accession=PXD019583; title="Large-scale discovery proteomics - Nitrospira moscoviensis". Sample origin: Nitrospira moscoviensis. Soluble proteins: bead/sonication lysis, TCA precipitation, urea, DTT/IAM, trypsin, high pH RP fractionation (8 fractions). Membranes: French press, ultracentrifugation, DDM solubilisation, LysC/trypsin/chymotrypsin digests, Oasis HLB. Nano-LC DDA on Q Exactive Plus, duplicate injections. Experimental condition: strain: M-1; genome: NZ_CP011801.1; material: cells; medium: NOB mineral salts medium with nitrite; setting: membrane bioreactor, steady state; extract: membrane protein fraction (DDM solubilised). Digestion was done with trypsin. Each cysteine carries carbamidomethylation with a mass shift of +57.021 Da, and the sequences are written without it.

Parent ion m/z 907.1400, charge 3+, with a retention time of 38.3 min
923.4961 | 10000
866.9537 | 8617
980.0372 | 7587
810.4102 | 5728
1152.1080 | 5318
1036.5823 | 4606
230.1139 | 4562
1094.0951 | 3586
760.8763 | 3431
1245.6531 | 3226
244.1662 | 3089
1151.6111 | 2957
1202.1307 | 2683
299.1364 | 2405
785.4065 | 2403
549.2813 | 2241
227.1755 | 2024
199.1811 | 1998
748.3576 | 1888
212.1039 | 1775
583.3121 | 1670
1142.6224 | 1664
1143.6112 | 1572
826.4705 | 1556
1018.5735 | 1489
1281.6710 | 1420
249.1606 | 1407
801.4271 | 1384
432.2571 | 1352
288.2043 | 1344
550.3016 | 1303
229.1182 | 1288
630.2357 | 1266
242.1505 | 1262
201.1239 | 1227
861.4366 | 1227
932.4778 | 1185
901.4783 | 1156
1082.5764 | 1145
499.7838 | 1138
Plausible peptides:
1. TGASTDDLLLIVCNFTPVPRPNYR 99%
Chemical formula: C120H191N33O37S
Calculated monoisotopic mass: 2718.3799 Da
Bonds covered: 13 of 23
From protein: 1,4-alpha-glucan branching enzyme GlgB (glgB, A0A0K2GH17)
Taxon: Nitrospira moscoviensis
Precursor neutral mass: 2718.398 Da
Stretches of unproven order: T1-A3, C13-F15, P17-R20, P21-R24
Fragment annotation:
* 199.1811 = int LL-28
* 201.1239 = int DL-28
* 212.1039 = b3-18
* 227.1755 = int LL
* 229.1182 = int DL
* 230.1139 = b3
* 299.1364 = b4-18
* 499.7838 = y8^2+
* 549.2813 = y4
* 550.3016 = y9^2+
* 630.2357 = b7-18
* 760.8763 = y12^2+
* 785.4065 = y6-17
* 810.4102 = y13^2+
* 866.9537 = y14^2+
* 923.4961 = y15^2+
* 980.0372 = y16^2+
* 1036.5823 = y17^2+
* 1082.5764 = b11-18
* 1094.0951 = y18^2+
* 1151.6111 = y19^2+
* 1152.1080 = y19^2+ M+1
* 1202.1307 = y20^2+
* 1245.6531 = y21^2+